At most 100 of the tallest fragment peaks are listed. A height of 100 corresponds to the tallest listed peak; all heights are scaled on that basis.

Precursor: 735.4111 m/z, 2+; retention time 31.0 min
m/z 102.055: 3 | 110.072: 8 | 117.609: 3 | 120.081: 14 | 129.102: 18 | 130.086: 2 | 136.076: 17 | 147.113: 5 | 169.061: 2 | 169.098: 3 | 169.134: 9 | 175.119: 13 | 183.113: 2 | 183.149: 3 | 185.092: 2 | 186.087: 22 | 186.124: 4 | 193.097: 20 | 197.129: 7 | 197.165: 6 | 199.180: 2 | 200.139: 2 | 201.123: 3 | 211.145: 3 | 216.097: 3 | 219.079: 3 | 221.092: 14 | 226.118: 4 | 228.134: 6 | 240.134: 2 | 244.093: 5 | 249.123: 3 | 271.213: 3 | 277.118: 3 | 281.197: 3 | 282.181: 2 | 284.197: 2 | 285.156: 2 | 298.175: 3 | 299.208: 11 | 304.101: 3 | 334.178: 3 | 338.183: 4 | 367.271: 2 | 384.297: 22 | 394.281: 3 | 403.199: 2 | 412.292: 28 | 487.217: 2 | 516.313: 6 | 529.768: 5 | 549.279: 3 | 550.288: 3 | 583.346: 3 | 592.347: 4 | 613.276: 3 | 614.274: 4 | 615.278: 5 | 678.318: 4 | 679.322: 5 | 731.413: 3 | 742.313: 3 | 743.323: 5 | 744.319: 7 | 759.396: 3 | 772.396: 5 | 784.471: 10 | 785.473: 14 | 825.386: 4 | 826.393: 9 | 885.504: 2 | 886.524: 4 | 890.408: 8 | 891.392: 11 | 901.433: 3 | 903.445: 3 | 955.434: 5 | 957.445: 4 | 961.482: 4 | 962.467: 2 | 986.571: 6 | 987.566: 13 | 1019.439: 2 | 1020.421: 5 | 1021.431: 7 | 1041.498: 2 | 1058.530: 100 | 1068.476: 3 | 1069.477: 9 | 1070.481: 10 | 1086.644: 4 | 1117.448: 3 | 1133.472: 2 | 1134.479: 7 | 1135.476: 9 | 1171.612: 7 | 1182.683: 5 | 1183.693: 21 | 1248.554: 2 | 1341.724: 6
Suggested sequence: KGLIPAMQDEVIR
Reliability: 0.99
Close rivals: none found
Mods: none
Elemental formula: C64H112N18O19S
Precursor mass error: +0.3 ppm
Intensity explained: 34%
Cleavages seen: 8 of 12
Neutral mass: 1468.808 Da
Order not shown by the fragments: A6-M7, Q8-D9, E10-I12
What each peak is:
imm E 102.055
b2-NH3 169.098
y1 175.119
b2 186.124
a3 271.213
b3-H2O 281.197
b3-NH3 282.181
int(GLI) 284.197
b3 299.208
a4 384.297
b4-H2O 394.281
b4 412.292
y4 516.313
y9^2 529.768
y6 759.396
y8 961.482
y9-NH3 1041.498
y9 1058.530
y10 1171.612
y12 1341.724

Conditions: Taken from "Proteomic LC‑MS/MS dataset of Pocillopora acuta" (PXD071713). Source organism: Pocillopora acuta. Sample conditions: material: whole larvae (pool of 10); time: planula larva. Proteins were subjected to digestion with trypsin. MS2 spectra: HCD, acquired on Q Exactive HF.